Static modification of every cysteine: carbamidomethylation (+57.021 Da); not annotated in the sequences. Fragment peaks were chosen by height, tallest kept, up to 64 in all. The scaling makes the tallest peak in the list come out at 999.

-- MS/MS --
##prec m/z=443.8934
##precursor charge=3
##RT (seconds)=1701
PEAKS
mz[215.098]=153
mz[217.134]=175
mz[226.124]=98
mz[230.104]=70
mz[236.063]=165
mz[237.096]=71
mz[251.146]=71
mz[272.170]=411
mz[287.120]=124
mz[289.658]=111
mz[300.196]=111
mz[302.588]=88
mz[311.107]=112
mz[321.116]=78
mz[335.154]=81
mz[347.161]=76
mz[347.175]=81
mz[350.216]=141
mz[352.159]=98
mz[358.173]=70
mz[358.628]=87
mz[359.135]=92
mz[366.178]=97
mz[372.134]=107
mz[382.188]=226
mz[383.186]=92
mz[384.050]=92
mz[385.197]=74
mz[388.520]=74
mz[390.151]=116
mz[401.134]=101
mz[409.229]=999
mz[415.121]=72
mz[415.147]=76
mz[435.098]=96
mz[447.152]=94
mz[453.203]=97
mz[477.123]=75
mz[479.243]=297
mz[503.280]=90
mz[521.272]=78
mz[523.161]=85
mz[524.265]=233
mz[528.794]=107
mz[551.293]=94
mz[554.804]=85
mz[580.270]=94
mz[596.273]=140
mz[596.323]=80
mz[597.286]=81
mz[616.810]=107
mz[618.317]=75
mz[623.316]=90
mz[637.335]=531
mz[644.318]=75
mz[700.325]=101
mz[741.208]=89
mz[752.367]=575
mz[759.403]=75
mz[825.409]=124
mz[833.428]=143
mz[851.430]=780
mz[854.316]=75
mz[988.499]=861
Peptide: PMIHVDLDHPR
Estimated confidence: 99%
Molecular formula: C58H92N18O16S; Theoretical neutral mass: 1328.6659 Da; Error: -5.7 ppm; Intensity explained: 57%; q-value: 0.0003; Protein: SapC family protein (CCNA_01052, A0A0H3C718); Species: Caulobacter vibrioides; Measured neutral mass: 1328.658 Da; Residues whose order the peaks leave open: P10-R11
Peaks accounted for:
y2	272.170
b5 2+	289.658
b6 2+	347.175
int IHV	350.216
int HVD	352.159
int LDH	366.178
int MIH	382.188
y3	409.229
b4	479.243
y4	524.265
y9 2+	551.293
y10 2+	616.810
y5	637.335
y6	752.367
y7-H2O	833.428
y7	851.430
y8	988.499

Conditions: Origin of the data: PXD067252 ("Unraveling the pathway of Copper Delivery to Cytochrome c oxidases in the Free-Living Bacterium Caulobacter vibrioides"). The sample derives from Caulobacter vibrioides NA1000. Recorded for this sample: strain: NA1000; material: whole cells. The digesting enzyme was trypsin. The mass spectrometer was timsTOF Pro.